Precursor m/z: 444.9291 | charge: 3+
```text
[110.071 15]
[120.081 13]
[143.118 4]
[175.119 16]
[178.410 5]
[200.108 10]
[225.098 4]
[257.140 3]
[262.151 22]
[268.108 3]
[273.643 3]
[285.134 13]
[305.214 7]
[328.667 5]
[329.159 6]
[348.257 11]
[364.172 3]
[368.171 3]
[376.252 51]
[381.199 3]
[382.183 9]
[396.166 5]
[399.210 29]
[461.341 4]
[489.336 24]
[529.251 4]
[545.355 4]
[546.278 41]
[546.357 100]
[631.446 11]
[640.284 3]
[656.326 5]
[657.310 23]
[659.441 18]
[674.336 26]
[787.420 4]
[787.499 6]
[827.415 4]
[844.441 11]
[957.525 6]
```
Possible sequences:
1) [+304.2071]-ALGLQFHSR (99%)
Modifications: a TMTpro tag on the N-terminus | Formula: C54[13C]7H98N16[15N]2O15 | Monoisotopic mass: 1331.7635 Da | Precursor mass error: +1.5 ppm | Matched intensity: 94% | Protein match: Mitochondrial import inner membrane translocase subunit TIM44 (TIMM44, O43615)
Ion assignments:
y1 +R	175.119
y2 +S	262.151
y3 +H	399.210
y3^2	200.108
y4 +F	546.278
y4^2	273.643
y5 +Q	674.336
y6 +L	787.420
y7 +G	844.441
y8 +L	957.525
b1 +[+304.2071]-A	376.252
b2 +L	489.336
b3 +G	546.357
b4 +L	659.441
b5 +Q	787.499
y3-H2O	381.199
y3-NH3	382.183
y4-NH3	529.251
y5-H2O	656.326
y5-NH3	657.310
y5-H2O^2	328.667
y5-NH3^2	329.159
y7-NH3	827.415
a1	348.257
a2	461.341
a4	631.446
int HS	225.098
int FH-CO	257.140
int FH	285.134
imm H	110.071
imm F	120.081
cleaved tag	305.214

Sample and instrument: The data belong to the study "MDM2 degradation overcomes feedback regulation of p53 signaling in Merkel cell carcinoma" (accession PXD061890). The origin of the sample is Homo sapiens. Protease: trypsin. Spectra were acquired by HCD fragmentation; the instrument was Orbitrap Fusion Lumos.